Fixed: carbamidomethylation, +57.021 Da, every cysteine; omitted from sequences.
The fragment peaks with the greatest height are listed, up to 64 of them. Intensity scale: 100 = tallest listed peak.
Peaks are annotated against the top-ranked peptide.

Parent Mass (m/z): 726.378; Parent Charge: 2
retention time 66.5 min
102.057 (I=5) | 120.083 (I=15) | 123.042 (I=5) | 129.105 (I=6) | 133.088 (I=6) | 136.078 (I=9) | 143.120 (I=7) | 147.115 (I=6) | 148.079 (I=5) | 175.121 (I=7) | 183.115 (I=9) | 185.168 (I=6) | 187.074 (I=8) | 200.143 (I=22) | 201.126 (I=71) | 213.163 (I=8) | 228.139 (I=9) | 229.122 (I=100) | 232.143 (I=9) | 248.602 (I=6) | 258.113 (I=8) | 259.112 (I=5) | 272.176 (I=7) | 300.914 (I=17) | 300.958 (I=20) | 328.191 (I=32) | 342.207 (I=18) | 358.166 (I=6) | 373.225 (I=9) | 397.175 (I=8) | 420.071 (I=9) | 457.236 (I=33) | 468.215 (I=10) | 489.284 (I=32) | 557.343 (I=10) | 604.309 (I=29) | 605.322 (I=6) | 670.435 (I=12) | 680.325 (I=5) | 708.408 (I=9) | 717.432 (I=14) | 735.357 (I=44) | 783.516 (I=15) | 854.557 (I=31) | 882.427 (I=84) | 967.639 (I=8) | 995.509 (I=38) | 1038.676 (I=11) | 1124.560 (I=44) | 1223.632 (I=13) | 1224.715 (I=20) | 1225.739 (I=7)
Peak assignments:
  175.121 y1 +R
  232.143 y2 +G
  489.284 y5 +SGL
  604.309 y6 +D
  735.357 y7 +M
  882.427 y8 +F
  995.509 y9 +L
  1124.560 y10 +E
  1223.632 y11 +V
  229.122 b2 +DI
  328.191 b3 +V
  457.236 b4 +E
  201.126 a2
  185.168 internal IV-CO
  213.163 internal IV
  228.139 internal GLG
  342.207 internal IVE
  102.057 imm E
  120.083 imm F
Peptide: DIVELFMDSGLGR
Confidence: 99%
Modified residues: none
Molecular formula: C63H102N16O21S
Monoisotopic mass: 1450.7126 Da
Share of listed intensity explained: 64%
Backbone bonds with an ion: 9 of 12
Protein: Chromosome partition protein Smc (smc, A0A2X0QQ28)
Location: 123-135
Species: Brochothrix thermosphacta
Observed mass: 1450.741 Da

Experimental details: Sample details: material: bacterial cells; medium: meat simulation medium; time: exponential growth phase. Digested with trypsin. Instrument: Q Exactive HF-X; fragmentation: HCD.